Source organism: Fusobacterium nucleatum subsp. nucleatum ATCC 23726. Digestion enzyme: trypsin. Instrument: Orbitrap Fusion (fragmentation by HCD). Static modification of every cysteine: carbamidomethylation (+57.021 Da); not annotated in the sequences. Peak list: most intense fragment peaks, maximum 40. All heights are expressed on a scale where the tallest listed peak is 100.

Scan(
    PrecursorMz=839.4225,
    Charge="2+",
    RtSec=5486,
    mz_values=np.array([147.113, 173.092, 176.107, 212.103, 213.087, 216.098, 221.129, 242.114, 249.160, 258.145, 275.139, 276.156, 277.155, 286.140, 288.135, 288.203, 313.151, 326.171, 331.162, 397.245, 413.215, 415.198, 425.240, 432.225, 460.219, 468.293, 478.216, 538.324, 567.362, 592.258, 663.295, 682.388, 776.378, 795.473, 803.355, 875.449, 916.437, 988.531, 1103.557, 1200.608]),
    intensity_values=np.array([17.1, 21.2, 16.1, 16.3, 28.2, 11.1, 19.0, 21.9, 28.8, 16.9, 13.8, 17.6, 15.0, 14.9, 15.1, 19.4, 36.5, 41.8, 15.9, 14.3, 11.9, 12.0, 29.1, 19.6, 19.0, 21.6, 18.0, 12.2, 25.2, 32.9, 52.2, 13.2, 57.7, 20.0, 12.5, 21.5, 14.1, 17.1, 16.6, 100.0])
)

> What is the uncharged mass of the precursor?
Neutral mass: 1676.830 Da; formula: (m/z − 1.00728) × 2.

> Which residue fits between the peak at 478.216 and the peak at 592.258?
The interval measures 114.042 and matches asparagine (N), residue mass 114.043.

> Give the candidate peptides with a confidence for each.
ATGTFPDLVLANSDEK [high]

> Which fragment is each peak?
* 776.38 = y7
* 663.30 = y6
* 326.17 = int(PDL)
* 313.15 = b4-H2O
* 592.26 = y5
* 425.24 = int(PDLV)
* 213.09 = int(PD)
* 875.45 = y8
* 173.09 = b2
* 460.22 = b5-H2O
* 478.22 = y4
* 276.16 = y2
* 988.53 = y9
* 147.11 = y1
* 258.15 = y2-H2O
* 1103.56 = y10
* 212.10 = b3-H2O
* 331.16 = b4
* 538.32 = int(PDLVL)

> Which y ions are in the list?
y1, y2, y4, y5, y6, y7, y8, y9 and y10.

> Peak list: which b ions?
b2 and b4.